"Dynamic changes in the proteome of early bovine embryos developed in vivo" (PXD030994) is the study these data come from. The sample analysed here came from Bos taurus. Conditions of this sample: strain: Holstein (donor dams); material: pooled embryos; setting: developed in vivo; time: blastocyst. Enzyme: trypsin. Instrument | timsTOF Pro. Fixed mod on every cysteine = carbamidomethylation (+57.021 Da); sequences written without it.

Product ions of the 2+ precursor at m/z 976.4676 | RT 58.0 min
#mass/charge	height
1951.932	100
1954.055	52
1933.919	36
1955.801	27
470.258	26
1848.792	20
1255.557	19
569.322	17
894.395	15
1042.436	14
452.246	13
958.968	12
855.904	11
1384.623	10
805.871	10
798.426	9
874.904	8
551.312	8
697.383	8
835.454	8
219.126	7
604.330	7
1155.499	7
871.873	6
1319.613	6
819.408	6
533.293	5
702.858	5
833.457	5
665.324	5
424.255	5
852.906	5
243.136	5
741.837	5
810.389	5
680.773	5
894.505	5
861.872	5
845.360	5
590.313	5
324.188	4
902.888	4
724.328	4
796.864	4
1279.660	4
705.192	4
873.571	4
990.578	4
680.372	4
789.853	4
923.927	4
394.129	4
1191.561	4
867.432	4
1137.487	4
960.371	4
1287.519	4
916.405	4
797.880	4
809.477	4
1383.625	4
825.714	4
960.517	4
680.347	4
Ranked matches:
1. ELVQVQTLM[+15.9949]DNM[+15.9949]TLER [almost certain]
PTMs: oxidation on M9 and oxidation on M12 | Molecular formula: C80H138N22O30S2 | Monoisotopic mass: 1950.9391 Da | Matched intensity: 44% | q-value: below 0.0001 | From protein: Early endosome antigen 1 (EEA1, A0AAA9T7M1) | Observed mass: 1950.921 Da
What each peak is:
b(2): 243.136
b(3)-H2O: 324.188
b(4)-H2O: 452.246
b(4): 470.258
b(5)-H2O: 551.312
b(5): 569.322
y(5): 665.324
b(6)-NH3: 680.372
b(6): 697.383
y(12)++: 741.837
y(13)-H2O++: 796.864
b(7): 798.426
y(13)++: 805.871
y(7): 894.395
b(8)-NH3: 894.505
y(9)-NH3: 1137.487
y(10)-CH4SO: 1191.561
y(10): 1255.557
y(11)-CH4SO: 1319.613
y(11): 1383.625
parent: 1951.932